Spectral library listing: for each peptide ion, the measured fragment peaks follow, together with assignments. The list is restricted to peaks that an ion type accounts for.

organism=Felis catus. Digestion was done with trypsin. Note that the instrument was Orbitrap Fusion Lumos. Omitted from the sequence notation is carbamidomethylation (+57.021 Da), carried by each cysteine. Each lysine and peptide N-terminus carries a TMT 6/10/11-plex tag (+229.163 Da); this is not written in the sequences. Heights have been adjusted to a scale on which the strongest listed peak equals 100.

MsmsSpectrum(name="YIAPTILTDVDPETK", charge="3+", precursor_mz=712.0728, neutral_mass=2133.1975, mz=[181.096, 187.106, 187.143, 197.127, 199.107, 213.086, 215.101, 215.138, 217.081, 227.101, 230.169, 312.154, 330.164, 343.207, 352.211, 376.274, 393.232, 409.725, 431.175, 477.322, 506.315, 549.359, 577.352, 588.353, 606.364, 685.405, 703.416, 747.455, 757.442, 775.452, 818.443, 860.541, 870.524, 888.536, 917.512, 1001.620, 1032.536, 1102.664, 1133.584, 1217.691, 1431.790], intensity=[4, 2, 2, 3, 6, 2, 2, 3, 5, 6, 13, 4, 2, 5, 20, 19, 9, 2, 3, 29, 17, 1, 40, 4, 15, 4, 100, 4, 29, 51, 25, 10, 8, 50, 5, 10, 6, 2, 5, 9, 5], ann=["internal PT-H2O", "internal DV-CO", "internal TI-CO", "internal TI-H2O", "internal PT", "internal DP", "internal DV", "internal TI", "internal TD", "internal PE", "whole tag", "internal VDP", "internal LTD", "y(4)-H2O²⁺", "y(4)²⁺", "y(1)", "b(1)", "y(5)²⁺", "internal TDVD", "y(2)", "b(2)", "a(3)", "b(3)", "y(3)-H2O", "y(3)", "y(4)-H2O", "y(4)", "a(5)", "b(5)-H2O", "b(5)", "y(5)", "a(6)", "b(6)-H2O", "b(6)", "y(6)", "b(7)", "y(7)", "b(8)", "y(8)", "b(9)", "b(11)"])
Conf.: almost certain